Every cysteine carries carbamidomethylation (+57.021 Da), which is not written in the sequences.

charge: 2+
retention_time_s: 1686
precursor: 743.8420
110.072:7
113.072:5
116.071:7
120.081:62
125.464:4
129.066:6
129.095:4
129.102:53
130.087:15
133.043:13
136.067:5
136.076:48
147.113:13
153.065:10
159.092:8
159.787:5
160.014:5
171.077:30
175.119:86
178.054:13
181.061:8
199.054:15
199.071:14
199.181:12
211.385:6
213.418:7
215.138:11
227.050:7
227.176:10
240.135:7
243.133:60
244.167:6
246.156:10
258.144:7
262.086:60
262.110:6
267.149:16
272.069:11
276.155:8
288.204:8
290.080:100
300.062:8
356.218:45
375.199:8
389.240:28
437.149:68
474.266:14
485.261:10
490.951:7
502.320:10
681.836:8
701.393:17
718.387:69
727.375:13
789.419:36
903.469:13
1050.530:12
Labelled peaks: y1 = 175.119 | y7 = 718.387 | y8 = 789.419 | y9 = 903.469 | y10 = 1050.530 | b2 = 290.080 | b3 = 437.149 | b2-H2O = 272.069 | a1 = 133.043 | a2 = 262.086 | int AG = 129.066 | immonium F = 120.081
Ranked matches: {"CEFFNAGGSVKDR": "99%"}
PTMs: only the fixed ones | Formula: C63H95N19O21S | Mass error: +1.6 ppm | Intensity explained: 47% | Species: Homo sapiens | Observed mass: 1485.669 Da | Order not shown by the fragments: C1-E2, G7-D12

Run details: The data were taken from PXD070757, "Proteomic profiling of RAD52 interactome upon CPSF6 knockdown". Organism of origin: Homo sapiens. Sample details: strain: HEK293T; material: cells; genotype: control shRNA; extract: anti-FLAG immunoprecipitation. The proteins had been digested by trypsin. Fragmentation: HCD; instrument: Q Exactive.